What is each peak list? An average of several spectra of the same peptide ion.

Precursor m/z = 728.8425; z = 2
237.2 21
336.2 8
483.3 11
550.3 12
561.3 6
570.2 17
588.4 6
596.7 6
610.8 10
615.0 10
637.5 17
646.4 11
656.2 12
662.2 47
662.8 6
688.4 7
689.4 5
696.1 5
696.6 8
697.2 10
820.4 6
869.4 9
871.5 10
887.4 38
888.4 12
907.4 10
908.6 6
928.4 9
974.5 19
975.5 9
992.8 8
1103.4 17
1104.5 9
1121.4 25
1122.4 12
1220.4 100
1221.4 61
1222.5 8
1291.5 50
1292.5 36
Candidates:
- IAHDISSYSFVAM[+15.9949] [0.99]
Theoretical neutral mass: 1455.6704 Da
Matched intensity: 77%
Protein's organism: Escherichia coli
Order not fixed by the main ion series: I1-I5, S7-Y8
Marked peaks:
1220.4 → b11+
1221.4 → b11+ M+1
1291.5 → b12+
887.4 → b8+
1292.5 → b12+ M+1
1121.4 → b10+
237.2 → y2+
974.5 → b9+
1103.4 → b10-H2O+
570.2 → y5+
637.5 → b6+ or b12-H2O++
1122.4 → b10+ M+1
888.4 → b8+ M+1
550.3 → b5+
483.3 → y4+
646.4 → b12++
610.8 → b11++
907.4 → y8+
1104.5 → b10-H2O+ M+1
869.4 → b8-H2O+
975.5 → b9+ M+1
336.2 → y3+
561.3 → b10++
908.6 → y8+ M+1
820.4 → y7+

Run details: The sample was prepared from Escherichia coli. Fragment ions were generated by CID. Fragment tolerance: 0.5 m/z.